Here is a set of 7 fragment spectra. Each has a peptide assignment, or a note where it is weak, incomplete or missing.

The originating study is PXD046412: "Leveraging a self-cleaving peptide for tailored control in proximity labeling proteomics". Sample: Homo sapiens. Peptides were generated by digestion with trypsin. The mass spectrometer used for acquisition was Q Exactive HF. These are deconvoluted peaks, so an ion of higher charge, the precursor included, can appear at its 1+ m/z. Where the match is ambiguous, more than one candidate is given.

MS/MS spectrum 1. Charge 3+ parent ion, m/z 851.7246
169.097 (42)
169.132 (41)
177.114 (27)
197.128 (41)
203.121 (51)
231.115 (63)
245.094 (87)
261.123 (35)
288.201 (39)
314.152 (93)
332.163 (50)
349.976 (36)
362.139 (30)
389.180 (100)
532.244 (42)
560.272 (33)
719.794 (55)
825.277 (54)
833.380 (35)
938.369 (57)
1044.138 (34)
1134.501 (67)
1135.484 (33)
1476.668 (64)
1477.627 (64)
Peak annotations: 389.180 -> PYQ internal, 314.152 -> b3-18, 1134.501 -> y10, 1476.668 -> y14, 231.115 -> b2, 938.369 -> y8, 203.121 -> a2, 332.163 -> b3, 532.244 -> y5
Plausible peptides:
1. VMTIPYQPM(ox)PASSPVIC(cys)AGGQDR (low, 40%)
Precursor neutral mass: 2552.152 Da

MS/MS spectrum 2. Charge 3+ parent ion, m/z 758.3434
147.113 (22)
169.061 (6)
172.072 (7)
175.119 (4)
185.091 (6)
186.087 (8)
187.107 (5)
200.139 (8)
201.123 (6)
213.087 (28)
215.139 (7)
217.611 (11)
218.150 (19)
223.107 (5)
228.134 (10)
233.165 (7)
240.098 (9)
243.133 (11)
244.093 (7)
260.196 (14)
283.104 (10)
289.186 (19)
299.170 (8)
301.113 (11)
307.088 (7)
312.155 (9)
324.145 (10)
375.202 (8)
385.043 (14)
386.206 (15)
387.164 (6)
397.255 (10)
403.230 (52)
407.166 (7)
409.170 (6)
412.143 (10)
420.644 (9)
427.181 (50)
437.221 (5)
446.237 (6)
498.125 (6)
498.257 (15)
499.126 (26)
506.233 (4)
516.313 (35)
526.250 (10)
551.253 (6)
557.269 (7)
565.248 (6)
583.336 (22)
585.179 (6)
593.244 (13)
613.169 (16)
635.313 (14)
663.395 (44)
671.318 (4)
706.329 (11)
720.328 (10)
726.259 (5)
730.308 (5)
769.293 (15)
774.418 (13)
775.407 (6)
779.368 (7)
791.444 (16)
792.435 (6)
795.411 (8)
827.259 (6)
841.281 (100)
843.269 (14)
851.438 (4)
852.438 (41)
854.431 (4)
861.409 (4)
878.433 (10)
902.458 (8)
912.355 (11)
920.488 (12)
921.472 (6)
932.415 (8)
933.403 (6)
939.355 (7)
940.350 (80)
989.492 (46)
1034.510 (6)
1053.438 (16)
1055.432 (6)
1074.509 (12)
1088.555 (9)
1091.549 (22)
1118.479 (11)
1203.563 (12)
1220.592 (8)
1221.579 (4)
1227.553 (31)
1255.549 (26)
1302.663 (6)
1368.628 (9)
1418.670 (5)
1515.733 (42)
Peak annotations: 403.230 -> y3, 516.313 -> y4, 386.206 -> y3-17, 243.133 -> b2, 215.139 -> a2, 775.407 -> y6, 175.119 -> y1
Plausible peptides:
1. LEQIYEC(cam)TDTEDVC(cam)IVER selected as M+1 (low, 45%)
Precursor neutral mass: 2272.008 Da (M+1 peak)

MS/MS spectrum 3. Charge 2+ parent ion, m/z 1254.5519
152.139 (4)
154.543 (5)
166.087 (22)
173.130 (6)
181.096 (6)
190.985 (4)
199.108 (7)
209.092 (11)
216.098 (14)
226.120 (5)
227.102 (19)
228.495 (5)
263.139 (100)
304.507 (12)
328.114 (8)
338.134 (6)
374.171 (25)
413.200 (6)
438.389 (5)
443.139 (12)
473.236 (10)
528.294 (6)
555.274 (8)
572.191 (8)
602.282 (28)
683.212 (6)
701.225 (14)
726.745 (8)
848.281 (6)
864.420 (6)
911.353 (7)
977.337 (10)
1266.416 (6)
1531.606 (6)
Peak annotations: 263.139 -> y2, 602.282 -> PEFVE internal, 374.171 -> y3-18, 166.087 -> y1, 227.102 -> EP internal, 216.098 -> b2, 701.225 -> PDDDEE internal, 443.139 -> PDDD internal, 209.092 -> EP-18 internal, 473.236 -> y4-18, 555.274 -> b5, 328.114 -> b3-17, 199.108 -> EP-28 internal, 1531.606 -> b13, 864.420 -> y7
Plausible peptides:
1. SQEPLPDDDEEFELPEFVEPF (fairly high, 90%)
Precursor neutral mass: 2507.089 Da
Peptide ends: one end was not made by the enzyme

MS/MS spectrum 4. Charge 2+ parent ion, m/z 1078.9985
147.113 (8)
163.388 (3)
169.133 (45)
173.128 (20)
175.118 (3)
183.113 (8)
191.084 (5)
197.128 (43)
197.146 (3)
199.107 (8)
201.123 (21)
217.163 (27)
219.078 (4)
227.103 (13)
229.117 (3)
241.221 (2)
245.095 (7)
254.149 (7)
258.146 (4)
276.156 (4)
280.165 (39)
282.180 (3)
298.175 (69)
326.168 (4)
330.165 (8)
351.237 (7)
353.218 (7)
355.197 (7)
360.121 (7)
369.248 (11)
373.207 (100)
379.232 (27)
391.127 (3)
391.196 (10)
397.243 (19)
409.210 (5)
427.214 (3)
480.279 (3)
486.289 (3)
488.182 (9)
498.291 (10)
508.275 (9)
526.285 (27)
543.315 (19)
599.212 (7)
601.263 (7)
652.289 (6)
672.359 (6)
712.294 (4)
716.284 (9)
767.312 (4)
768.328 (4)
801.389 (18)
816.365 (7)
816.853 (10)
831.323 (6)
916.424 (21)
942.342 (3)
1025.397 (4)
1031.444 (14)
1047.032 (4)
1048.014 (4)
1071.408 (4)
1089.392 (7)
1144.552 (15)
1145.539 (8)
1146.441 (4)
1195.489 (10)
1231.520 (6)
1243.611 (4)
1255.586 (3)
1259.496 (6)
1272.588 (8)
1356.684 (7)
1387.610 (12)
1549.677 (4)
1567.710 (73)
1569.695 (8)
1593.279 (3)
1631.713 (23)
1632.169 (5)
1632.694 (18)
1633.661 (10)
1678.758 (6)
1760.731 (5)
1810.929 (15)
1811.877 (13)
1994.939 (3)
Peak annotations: 373.207 -> y3, 1567.710 -> y14-64, 298.175 -> b3, 169.133 -> a2, 197.128 -> b2, 280.165 -> b3-18, 379.232 -> b4-18, 526.285 -> b5, 1631.713 -> y14, 916.424 -> y8, 201.123 -> VT internal, 173.128 -> VT-28 internal, 397.243 -> b4, 543.315 -> y5, 801.389 -> y7, 1144.552 -> y10, 1031.444 -> y9, 227.103 -> EP internal, 1387.610 -> y12, 369.248 -> a4, 498.291 -> a5, 508.275 -> b5-18, 488.182 -> PM(ox)DQ internal, 330.165 -> TVE internal, 199.107 -> EP-28 internal, 1272.588 -> y11, 147.113 -> y1, 183.113 -> VT-18 internal, 355.197 -> y3-18, 360.121 -> PM(ox)D internal, 601.263 -> PM(ox)DQL internal, 245.095 -> PM(ox) internal, 816.365 -> y14^2, 672.359 -> y6, 1760.731 -> y15, 276.156 -> y2, 258.146 -> y2-18, 326.168 -> VEP internal, 486.289 -> y4, 427.214 -> TVEP internal, 1255.586 -> y11-17, 391.127 -> M(ox)DQ internal, 229.117 -> VE internal
Plausible peptides:
1. PVTVEPM(ox)DQLDDEEGLPEK (high, 99%)
Precursor neutral mass: 2155.982 Da

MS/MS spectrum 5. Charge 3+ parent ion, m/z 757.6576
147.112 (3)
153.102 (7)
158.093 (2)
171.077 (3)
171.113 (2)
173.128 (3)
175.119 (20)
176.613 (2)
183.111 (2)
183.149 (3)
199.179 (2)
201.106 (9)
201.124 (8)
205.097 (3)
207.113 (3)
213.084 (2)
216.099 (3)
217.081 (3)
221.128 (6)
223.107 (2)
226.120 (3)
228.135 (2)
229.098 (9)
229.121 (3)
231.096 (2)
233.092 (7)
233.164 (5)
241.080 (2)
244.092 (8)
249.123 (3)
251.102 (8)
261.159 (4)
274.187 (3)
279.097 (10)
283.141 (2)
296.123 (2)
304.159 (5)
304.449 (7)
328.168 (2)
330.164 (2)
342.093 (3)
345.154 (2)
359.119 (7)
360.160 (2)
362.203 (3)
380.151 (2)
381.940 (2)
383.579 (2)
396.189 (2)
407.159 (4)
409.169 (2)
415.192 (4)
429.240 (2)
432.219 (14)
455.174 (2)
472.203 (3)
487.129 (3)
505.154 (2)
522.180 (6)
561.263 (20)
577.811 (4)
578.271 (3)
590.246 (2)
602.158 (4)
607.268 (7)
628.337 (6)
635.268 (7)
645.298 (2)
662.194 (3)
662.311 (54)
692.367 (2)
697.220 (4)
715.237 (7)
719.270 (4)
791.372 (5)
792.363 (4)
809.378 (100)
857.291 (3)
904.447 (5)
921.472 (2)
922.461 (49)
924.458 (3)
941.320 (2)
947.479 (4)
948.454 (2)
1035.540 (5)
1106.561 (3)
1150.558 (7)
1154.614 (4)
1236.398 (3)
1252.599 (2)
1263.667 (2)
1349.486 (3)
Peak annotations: 809.378 -> y6, 662.311 -> y5, 922.461 -> y7, 561.263 -> y4, 175.119 -> y1, 432.219 -> y3, 279.097 -> b2, 251.102 -> a2, 244.092 -> DQ internal, 607.268 -> a5, 359.119 -> DQD internal, 1150.558 -> y9, 635.268 -> b5, 522.180 -> b4, 221.128 -> FT-28 internal, 1035.540 -> y8, 304.159 -> y2, 233.164 -> LF-28 internal, 904.447 -> y7-18, 791.372 -> y6-18, 407.159 -> b3, 602.158 -> C(cys)YTD internal, 415.192 -> y3-17, 261.159 -> LF internal, 792.363 -> y6-17, 1349.486 -> b10, 249.123 -> FT internal, 472.203 -> DQDL internal, 217.081 -> TD internal, 216.099 -> DQ-28 internal, 1236.398 -> b9, 487.129 -> C(cys)YT internal, 857.291 -> b6, 158.093 -> y1-17, 505.154 -> b4-17, 396.189 -> y6-18^2, 231.096 -> TE internal, 330.164 -> TDI internal
Plausible peptides:
1. YDQDLC(cys)YTDILFTEQER (fairly high, 90%)
Precursor neutral mass: 2269.951 Da

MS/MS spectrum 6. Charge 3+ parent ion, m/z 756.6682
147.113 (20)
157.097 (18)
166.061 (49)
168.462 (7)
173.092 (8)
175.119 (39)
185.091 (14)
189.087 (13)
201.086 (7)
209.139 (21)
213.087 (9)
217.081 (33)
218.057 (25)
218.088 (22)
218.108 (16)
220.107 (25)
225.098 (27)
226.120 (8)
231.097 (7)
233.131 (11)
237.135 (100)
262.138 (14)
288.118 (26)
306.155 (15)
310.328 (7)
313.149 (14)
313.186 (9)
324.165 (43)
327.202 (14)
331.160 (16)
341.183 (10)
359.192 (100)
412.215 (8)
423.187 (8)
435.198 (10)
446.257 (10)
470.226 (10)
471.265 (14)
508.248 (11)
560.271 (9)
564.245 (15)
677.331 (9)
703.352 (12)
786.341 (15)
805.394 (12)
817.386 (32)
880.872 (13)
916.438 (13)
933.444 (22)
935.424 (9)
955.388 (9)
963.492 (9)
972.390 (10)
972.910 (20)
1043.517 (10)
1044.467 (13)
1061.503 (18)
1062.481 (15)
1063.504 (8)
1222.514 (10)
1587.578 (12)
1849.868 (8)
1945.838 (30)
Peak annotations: 359.192 -> y3, 237.135 -> b2, 324.165 -> b3, 817.386 -> y7, 209.139 -> a2, 147.113 -> y1, 972.910 -> y17^2, 306.155 -> b3-18, 262.138 -> y2, 313.149 -> PSGA internal, 880.872 -> y15^2, 508.248 -> b5, 470.226 -> y4-18, 341.183 -> y3-18, 955.388 -> b17^2, 412.215 -> PSGAV internal
Plausible peptides:
1. VHSPSGAVEEC(cys)HVSELEPDK (very low, 35%)
Precursor neutral mass: 2266.983 Da

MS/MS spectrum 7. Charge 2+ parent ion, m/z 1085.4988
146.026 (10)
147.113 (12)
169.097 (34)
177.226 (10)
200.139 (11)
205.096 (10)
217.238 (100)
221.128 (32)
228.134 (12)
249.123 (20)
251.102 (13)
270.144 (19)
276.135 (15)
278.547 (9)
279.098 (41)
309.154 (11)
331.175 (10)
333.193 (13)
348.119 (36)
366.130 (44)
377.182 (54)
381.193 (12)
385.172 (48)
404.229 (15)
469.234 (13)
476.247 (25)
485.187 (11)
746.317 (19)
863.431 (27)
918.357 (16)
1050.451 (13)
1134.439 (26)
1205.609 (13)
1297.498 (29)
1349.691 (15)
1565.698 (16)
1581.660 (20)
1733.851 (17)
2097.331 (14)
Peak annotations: 377.182 -> b3, 221.128 -> a2, 1297.498 -> y10, 1134.439 -> y9, 476.247 -> b4, 1581.660 -> y13, 249.123 -> b2, 746.317 -> y5, 918.357 -> y7, 147.113 -> y1
Plausible peptides:
1. TFQVLGNLYSEGDC(cys)TYLK (fairly high, 85%)
Precursor neutral mass: 2168.983 Da